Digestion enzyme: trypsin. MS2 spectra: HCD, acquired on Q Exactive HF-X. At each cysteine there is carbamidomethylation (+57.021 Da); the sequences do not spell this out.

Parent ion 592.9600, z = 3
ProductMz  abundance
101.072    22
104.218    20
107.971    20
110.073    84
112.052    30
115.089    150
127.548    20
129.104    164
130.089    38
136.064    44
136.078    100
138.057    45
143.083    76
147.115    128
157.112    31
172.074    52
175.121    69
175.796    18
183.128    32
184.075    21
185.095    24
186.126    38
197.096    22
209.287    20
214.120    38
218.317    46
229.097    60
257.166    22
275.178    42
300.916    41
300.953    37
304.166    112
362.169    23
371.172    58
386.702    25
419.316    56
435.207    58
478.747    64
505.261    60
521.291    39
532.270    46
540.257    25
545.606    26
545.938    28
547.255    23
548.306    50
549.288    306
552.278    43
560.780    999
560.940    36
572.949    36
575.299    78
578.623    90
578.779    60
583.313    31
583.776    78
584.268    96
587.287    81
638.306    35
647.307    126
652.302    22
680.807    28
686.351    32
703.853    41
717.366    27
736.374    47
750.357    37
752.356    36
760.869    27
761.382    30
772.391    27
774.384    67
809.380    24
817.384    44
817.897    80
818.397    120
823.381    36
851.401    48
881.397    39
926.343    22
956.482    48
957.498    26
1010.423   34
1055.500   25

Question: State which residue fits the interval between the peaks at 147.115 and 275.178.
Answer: Subtraction gives 128.063, which matches the residue mass of glutamine (Q) (128.059).

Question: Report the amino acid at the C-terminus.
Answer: It is lysine (K).

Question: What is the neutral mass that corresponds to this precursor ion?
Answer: 1775.858 Da, which is the difference m/z − 1.00728 multiplied by 3.

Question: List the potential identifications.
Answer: [+43.0058]-VNNIHTSGHGGQQEQK - strong, 90%

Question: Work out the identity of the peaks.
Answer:
| m/z | ion |
|---|---|
| 101.072 | Q immonium |
| 110.073 | H immonium |
| 115.089 | a1 |
| 129.104 | y1-H2O |
| 130.089 | y1-NH3 |
| 143.083 | b1 |
| 147.115 | y1 |
| 257.166 | y2-H2O |
| 275.178 | y2 |
| 371.172 | b3 |
| 578.779 | y11(2+) |
| 587.287 | precursor-NH3(3+) |
| 638.306 | y12-H2O(2+) |
| 647.307 | y12(2+) |
| 703.853 | y13(2+) |
| 717.366 | y6 |
| 752.356 | y14-NH3(2+) |
| 760.869 | y14(2+) |
| 774.384 | y7 |
| 809.380 | y15-NH3(2+) |
| 817.897 | y15(2+) |
| 818.397 | y15(2+) isotope |
| 1055.500 | y10 |